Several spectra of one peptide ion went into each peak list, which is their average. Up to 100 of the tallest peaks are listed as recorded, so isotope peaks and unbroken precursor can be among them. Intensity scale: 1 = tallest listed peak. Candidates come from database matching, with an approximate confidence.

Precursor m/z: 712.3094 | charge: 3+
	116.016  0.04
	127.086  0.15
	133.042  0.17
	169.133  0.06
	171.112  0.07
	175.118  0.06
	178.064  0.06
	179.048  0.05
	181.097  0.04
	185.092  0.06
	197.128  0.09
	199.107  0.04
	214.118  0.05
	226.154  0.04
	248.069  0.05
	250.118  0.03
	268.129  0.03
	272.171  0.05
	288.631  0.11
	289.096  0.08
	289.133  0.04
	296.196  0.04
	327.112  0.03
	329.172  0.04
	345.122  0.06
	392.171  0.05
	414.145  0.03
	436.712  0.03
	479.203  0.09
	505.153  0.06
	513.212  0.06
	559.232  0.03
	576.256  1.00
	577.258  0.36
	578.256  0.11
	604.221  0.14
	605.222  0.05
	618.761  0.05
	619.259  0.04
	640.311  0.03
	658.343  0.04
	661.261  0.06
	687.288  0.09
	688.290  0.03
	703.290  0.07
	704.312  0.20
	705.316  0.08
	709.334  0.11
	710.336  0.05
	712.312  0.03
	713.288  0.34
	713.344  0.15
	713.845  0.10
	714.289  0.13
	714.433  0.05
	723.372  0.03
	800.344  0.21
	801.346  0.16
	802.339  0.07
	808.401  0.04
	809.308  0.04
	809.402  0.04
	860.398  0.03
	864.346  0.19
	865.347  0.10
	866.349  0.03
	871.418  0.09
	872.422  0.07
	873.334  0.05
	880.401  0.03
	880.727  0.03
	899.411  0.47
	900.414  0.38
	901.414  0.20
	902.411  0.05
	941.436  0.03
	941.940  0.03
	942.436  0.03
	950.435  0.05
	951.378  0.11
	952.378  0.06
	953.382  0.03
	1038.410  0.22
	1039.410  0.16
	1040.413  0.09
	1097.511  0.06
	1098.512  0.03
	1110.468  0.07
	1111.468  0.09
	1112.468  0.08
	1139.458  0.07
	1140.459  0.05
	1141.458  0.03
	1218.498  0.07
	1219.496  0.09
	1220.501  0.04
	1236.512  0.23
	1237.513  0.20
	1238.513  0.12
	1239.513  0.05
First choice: VPVPSC[+57.0215]C[+57.0215]VPTSSC[+57.0215]QPSC[+57.0215]GR (99%)
Calculated monoisotopic mass: 2133.9064 Da
Intensity explained: 75%
From protein: Keratin-associated protein 10-12 (KRTAP10-12, P60413)
Ions assigned:
ion	m/z
immonium C(cam)	133.042
a(2)	169.133
int(PT-CO)	171.112
y(1)	175.118
int(PT-H2O)	181.097
int(PS)	185.092
b(2)	197.128
int(PT)	199.107
int(SC[+57.0215])	248.069
y(5)++	288.631
int(C[+57.0215]Q)	289.096
y(5)++ M+1	289.133
b(3)	296.196
int(PSC[+57.0215]-H2O)	327.112
int(PSC[+57.0215])	345.122
y(3)	392.171
y(4)	479.203
int(PSC[+57.0215]C[+57.0215])	505.153
y(5)-NH3	559.232
y(5)	576.256
y(5) M+1	577.258
y(5) M+2	578.256
int(PSC[+57.0215]C[+57.0215]V)	604.221
int(PSC[+57.0215]C[+57.0215]V) M+1	605.222
y(11)++	618.761
y(11)++ M+1	619.259
b(6)	640.311
int(PTSSC[+57.0215]Q)	661.261
y(6)-NH3	687.288
y(6)-NH3 M+1	688.290
y(6)	704.312
y(6) M+1	705.316
parent+++	712.312
b(7)	800.344
b(7) M+1	801.346
b(7) M+2	802.339
y(7)	864.346
y(7) M+1	865.347
y(7) M+2	866.349
a(8)	871.418
a(8) M+1	872.422
b(8)	899.411
b(8) M+1	900.414
b(8) M+2	901.414
b(8) M+3	902.411
y(8)	951.378
y(8) M+1	952.378
y(8) M+2	953.382
y(9)	1038.410
y(9) M+1	1039.410
y(9) M+2	1040.413
b(10)	1097.511
b(10) M+1	1098.512
y(10)	1139.458
y(10) M+1	1140.459
y(10) M+2	1141.458
y(11)-H2O	1218.498
y(11)-H2O M+1	1219.496
y(11)-H2O M+2	1220.501
y(11)	1236.512
y(11) M+1	1237.513
y(11) M+2	1238.513
y(11) M+3	1239.513

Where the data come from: The sample analysed here came from Homo sapiens. Peptides were fragmented with HCD.